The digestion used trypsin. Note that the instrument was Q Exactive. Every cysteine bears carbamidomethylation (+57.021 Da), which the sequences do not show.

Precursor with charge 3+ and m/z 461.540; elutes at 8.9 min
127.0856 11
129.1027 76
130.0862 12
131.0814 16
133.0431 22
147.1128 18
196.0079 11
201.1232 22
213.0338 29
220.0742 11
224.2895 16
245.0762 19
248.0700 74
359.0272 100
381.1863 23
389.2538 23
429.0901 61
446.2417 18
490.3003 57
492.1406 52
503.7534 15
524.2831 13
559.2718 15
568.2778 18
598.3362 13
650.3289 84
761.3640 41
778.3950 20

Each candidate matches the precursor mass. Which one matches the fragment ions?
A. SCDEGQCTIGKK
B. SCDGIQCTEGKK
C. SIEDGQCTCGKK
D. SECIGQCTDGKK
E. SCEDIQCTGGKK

E: SCEDIQCTGGKK. Series b and y, matched ions: 5 for A, 3 for B, 2 for C, 2 for D and 10 for E.

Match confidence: confident
Marked peaks: 129.1027 y1-H2O; 130.0862 y1-NH3; 133.0431 imm(C(cam)); 147.1128 y1; 220.0742 a2; 245.0762 internal ED; 248.0700 b2; 381.1863 y7-NH3 2+; 389.2538 y4; 446.2417 y8 2+; 490.3003 y5; 492.1406 b4; 503.7534 y9 2+; 559.2718 y10-H2O 2+; 568.2778 y10 2+; 650.3289 y6; 761.3640 y7-NH3; 778.3950 y7